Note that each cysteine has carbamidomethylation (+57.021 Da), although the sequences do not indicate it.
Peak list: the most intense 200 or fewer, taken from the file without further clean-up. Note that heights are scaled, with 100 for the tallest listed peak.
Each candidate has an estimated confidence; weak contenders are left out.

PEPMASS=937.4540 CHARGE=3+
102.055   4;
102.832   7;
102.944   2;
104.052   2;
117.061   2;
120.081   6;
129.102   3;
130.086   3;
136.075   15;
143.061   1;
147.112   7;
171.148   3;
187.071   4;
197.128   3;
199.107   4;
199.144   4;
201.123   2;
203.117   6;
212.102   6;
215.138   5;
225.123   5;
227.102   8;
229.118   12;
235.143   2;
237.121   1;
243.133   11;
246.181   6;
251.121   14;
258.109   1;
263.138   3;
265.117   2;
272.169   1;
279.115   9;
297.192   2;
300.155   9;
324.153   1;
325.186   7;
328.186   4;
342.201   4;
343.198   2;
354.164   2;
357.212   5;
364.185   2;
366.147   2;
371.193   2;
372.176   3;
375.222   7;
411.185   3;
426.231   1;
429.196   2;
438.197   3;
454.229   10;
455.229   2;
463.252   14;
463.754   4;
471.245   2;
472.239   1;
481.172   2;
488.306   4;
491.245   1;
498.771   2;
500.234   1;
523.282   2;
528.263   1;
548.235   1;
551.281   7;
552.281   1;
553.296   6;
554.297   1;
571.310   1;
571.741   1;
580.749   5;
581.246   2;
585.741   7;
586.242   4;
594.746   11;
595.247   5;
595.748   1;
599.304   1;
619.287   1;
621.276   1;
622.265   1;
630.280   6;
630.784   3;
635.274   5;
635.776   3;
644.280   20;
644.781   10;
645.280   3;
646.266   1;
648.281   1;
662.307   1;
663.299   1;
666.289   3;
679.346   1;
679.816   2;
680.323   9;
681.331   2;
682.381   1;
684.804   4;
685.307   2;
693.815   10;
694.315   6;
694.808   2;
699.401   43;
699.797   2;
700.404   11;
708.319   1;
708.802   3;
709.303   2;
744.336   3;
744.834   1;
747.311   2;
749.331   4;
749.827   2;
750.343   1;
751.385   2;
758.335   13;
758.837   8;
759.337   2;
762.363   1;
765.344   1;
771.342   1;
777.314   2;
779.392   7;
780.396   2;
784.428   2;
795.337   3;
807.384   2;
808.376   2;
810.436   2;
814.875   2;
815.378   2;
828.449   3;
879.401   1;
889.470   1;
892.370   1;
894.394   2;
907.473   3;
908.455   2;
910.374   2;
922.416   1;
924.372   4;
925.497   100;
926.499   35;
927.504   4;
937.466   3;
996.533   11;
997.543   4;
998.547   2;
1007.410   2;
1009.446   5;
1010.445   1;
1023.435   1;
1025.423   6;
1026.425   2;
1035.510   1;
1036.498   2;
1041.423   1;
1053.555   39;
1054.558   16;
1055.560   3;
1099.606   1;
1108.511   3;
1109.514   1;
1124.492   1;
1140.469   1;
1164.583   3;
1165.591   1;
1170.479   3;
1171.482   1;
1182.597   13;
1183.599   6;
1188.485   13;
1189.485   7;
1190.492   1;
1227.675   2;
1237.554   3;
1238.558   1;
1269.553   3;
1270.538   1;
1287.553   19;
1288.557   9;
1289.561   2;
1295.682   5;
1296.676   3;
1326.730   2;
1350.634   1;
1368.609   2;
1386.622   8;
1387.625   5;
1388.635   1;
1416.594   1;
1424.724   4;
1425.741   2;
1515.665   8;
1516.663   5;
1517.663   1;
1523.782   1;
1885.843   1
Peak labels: 147.11 = y1 +K; 246.18 = y2 +V; 375.22 = y3 +E; 488.31 = y4 +I; 699.40 = y6 +PN; 828.45 = y7 +E; 925.50 = y8 +P; 463.25 = y8(2+); 996.53 = y9 +A; 498.77 = y9(2+); 1053.56 = y10 +G; 1182.60 = y11 +E; 1295.68 = y12 +L; 1424.72 = y13 +E; 1523.78 = y14 +V; 279.12 = b2 +FM; 366.15 = b3 +S; 481.17 = b4 +D; 666.29 = b6 +GK; 795.34 = b7 +E; 924.37 = b8 +E; 1025.42 = b9 +T; 1188.49 = b10 +Y; 594.75 = b10(2+); 1287.55 = b11 +V; 644.28 = b11(2+); 1386.62 = b12 +V; 693.82 = b12(2+); 1515.67 = b13 +E; 758.34 = b13(2+); 814.88 = b14(2+) +L; 879.40 = b15(2+) +E; 1885.84 = b17 +GA; 129.10 = y1-18; 130.09 = y1-17; 357.21 = y3-18; 682.38 = y6-17; 810.44 = y7-18; 1164.58 = y11-18; 648.28 = b6-18; 777.31 = b7-18; 1007.41 = b9-18; 1170.48 = b10-18; 585.74 = b10-18(2+); 1269.55 = b11-18; 1270.54 = b11-17; 635.27 = b11-18(2+); 1368.61 = b12-18; 684.80 = b12-18(2+); 749.33 = b13-18(2+); 251.12 = a2; 171.15 = internal VV-28; 187.07 = internal EG; 199.11 = internal PE-28; 199.14 = internal VV; 201.12 = internal VE-28; 212.10 = internal PN; 215.14 = internal EL-28; 225.12 = internal EL-18; 227.10 = internal PE; 229.12 = internal VE; 235.14 = internal YV-28; 237.12 = internal TY-28; 243.13 = internal EL; 258.11 = internal EGA; 263.14 = internal YV; 265.12 = internal TY; 300.16 = internal LEG; 324.15 = internal PEP; 325.19 = internal PNI; 328.19 = internal VVE; 342.20 = internal VEL; 354.16 = internal ELE-18; 364.19 = internal TYV; 371.19 = internal LEGA; 372.18 = internal ELE; 429.20 = internal ELEG; 438.20 = internal PEPN; 454.23 = internal EPNI; 471.25 = internal VELE; 551.28 = internal PEPNI; 553.30 = internal PNIEV; 680.32 = internal PEPNIE; 102.06 = Imm-E; 104.05 = Imm-M; 120.08 = Imm-F; 136.08 = Imm-Y; 455.23 = internal EPNI 13C; 463.75 = y8(2+) 13C; 552.28 = internal PEPNI 13C; 554.30 = internal PNIEV 13C; 586.24 = b10-18(2+) 13C; 595.25 = b10(2+) 13C; 595.75 = b10(2+) 13C2; 635.78 = b11-18(2+) 13C; 644.78 = b11(2+) 13C; 645.28 = b11(2+) 13C2; 681.33 = internal PEPNIE 13C; 685.31 = b12-18(2+) 13C; 694.32 = b12(2+) 13C; 700.40 = y6 13C; 749.83 = b13-18(2+) 13C; 758.84 = b13(2+) 13C; 759.34 = b13(2+) 13C2; 815.38 = b14(2+) 13C; 926.50 = y8 13C; 927.50 = y8 13C2; 997.54 = y9 13C; 998.55 = y9 13C2; 1026.43 = b9 13C; 1054.56 = y10 13C; 1055.56 = y10 13C2; 1165.59 = y11-18 13C; 1171.48 = b10-18 13C; 1183.60 = y11 13C; 1189.49 = b10 13C; 1190.49 = b10 13C2; 1288.56 = b11 13C; 1289.56 = b11 13C2; 1296.68 = y12 13C; 1387.63 = b12 13C; 1388.64 = b12 13C2; 1516.66 = b13 13C; 1517.66 = b13 13C2
Call: FMSDGKEETYVVELEGAPEPNIEVK
Estimated probability: 0.99
Could also be: nothing close
Precursor mass error: +1.2 ppm
Bonds covered: 21 of 24
Observed mass: 2809.340 Da

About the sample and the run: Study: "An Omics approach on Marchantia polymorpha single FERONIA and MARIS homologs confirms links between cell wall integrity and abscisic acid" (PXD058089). Taxon: Marchantia polymorpha. Recorded for this sample: run type: fraction series; material: thallus with rhizoids; pooled conditions: Tak-1, Tak-2, Mpfer-1, Mpmri-1; extract: strong cation exchange fractionation; fraction: SCX fraction 7. The peptides come from proteins digested with trypsin. Instrument: Q Exactive Plus, HCD.